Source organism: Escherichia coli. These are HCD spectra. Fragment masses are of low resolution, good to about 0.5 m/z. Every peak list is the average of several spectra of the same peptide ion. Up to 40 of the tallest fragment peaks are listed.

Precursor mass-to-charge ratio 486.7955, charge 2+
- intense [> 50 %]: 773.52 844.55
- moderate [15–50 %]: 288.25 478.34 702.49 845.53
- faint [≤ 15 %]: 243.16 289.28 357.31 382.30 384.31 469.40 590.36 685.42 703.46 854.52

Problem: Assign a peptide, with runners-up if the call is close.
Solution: KAAITAEIR (firm)

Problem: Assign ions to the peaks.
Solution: y2 (288.25); b4 (384.31); y6 (702.49); y6 iso1 (703.46); y7 (773.52); y8 (844.55); y8 iso1 (845.53)

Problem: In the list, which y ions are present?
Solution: y2, y6, y7 and y8.

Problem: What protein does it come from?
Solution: Large ribosomal subunit protein uL15 (rplO, P02413), residues 70 to 78.

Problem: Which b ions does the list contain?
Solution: b4.